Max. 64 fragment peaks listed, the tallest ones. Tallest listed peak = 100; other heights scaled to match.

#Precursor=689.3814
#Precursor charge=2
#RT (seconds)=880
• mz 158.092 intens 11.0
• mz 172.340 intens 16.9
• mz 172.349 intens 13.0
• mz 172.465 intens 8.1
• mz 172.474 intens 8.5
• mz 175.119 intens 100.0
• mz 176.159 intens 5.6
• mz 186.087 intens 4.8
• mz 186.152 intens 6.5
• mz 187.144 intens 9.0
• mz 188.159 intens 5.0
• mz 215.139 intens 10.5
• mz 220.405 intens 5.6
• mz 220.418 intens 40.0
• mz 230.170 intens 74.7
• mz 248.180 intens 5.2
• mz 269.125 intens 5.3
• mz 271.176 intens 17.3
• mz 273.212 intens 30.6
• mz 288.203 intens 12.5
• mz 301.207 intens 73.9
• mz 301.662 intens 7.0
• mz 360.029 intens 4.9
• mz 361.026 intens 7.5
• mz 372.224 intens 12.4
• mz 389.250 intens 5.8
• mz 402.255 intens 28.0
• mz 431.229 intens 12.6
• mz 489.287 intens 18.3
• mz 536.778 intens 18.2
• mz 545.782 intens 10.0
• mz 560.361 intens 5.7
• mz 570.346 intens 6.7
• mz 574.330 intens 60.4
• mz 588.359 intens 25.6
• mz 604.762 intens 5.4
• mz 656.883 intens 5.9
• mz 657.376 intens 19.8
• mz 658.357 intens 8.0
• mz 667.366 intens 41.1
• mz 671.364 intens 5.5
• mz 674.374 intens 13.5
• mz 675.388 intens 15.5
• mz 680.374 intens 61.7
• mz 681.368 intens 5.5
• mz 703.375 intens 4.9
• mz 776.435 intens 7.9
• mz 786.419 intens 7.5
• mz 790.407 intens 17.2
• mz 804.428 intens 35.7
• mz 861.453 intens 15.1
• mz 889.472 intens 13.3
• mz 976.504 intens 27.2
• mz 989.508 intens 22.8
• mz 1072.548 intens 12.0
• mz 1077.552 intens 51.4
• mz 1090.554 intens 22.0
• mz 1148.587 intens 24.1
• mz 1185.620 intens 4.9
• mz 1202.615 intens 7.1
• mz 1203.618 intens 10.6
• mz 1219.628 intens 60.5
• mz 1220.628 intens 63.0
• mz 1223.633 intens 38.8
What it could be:
- (tmt)-ATSVSEGQTIR (0.99)
Mods: a TMT 6/10/11-plex tag on the N-terminus
Mass error: +1.5 ppm
Intensity explained: 64%
Neutral mass: 1376.748 Da
Order not fixed by the main ion series: none
Fragment annotation: 158.092 is y1-17; 175.119 is y1; 186.087 is internal GQ; 187.144 is internal TI-28; 215.139 is internal TI; 230.170 is whole tag; 271.176 is y2-17; 273.212 is a1; 288.203 is y2; 301.207 is b1; 372.224 is y3-17; 389.250 is y3; 402.255 is b2; 489.287 is b3; 560.361 is a4; 570.346 is b4-18; 574.330 is y5; 588.359 is b4; 657.376 is b5-18; 675.388 is b5; 680.374 is prec-18^2+; 703.375 is y6; 776.435 is a6; 786.419 is b6-18; 790.407 is y7; 804.428 is b6; 861.453 is b7; 889.472 is y8; 976.504 is y9; 989.508 is b8; 1072.548 is b9-18; 1077.552 is y10; 1090.554 is b9; 1185.620 is b10-18

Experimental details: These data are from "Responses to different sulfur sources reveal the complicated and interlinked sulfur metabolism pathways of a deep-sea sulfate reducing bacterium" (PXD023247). Taxon: Oceanidesulfovibrio marinus. The sample: run type: fraction series; strain: CS1; material: cells. The digestion used trypsin. Peptides were fragmented with HCD and the spectra were recorded on Q Exactive Plus.